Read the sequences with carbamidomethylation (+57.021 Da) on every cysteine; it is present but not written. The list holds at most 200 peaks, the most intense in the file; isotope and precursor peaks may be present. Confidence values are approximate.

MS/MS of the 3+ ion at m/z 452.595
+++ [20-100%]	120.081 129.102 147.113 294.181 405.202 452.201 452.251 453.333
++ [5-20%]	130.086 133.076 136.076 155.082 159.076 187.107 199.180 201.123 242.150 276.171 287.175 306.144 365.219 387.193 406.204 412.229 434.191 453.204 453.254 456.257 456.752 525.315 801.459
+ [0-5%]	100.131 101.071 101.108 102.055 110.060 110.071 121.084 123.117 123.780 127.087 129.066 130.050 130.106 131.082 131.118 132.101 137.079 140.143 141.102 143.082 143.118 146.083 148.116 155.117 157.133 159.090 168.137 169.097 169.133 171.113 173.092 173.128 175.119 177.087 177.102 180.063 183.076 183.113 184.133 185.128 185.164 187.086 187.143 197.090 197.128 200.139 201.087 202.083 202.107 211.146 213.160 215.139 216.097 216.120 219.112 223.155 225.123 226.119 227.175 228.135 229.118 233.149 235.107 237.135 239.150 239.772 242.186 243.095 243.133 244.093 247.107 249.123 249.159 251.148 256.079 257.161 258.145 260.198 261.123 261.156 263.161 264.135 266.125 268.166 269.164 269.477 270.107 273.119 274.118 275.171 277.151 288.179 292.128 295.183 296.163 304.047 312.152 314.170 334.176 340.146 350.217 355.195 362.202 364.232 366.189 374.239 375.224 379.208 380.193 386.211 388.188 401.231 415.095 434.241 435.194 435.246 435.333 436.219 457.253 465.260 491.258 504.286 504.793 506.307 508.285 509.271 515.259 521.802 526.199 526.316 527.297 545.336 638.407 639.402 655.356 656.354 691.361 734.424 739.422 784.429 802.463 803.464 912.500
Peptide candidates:
* EAILQYILHQK | 99%
PTMs: none | Chemical formula: C63H102N16O17 | Monoisotopic mass: 1354.7609 Da | Explained intensity: 21% | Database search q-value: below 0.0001 | Protein's organism: Danio rerio
Identified fragments:
y1: 147.113
y2: 275.171
y3: 412.229
y4: 525.315
y4++: 263.161
y6: 801.459
y6++: 401.231
y7++: 465.260
y8++: 521.802
b2: 201.087
b3: 314.170
y1-H2O: 129.102
y1-NH3: 130.086
y2-H2O: 257.161
y2-NH3: 258.145
y4-NH3: 508.285
y6-NH3: 784.429
y7-NH3: 912.500
y7-NH3++: 456.752
b2-H2O: 183.076
b3-H2O: 296.163
a1: 102.055
a2: 173.092
internal ILH: 364.232
internal LHQ: 379.208
internal YILH: 527.297
imm. Q: 101.071
imm. K: 101.108
imm. H: 110.071
imm. Y: 136.076
y1-H2O iso1: 130.106
imm. Y iso1: 137.079
y1 iso1: 148.116
y7-NH3++ iso1: 457.253
y4 iso1: 526.316
y6 iso1: 802.463
y6 iso2: 803.464

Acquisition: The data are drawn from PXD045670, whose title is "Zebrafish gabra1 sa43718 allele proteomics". The sample analysed here came from Danio rerio. Sample details: material: whole brain homogenate. Cleaved with trypsin. MS used: Q Exactive.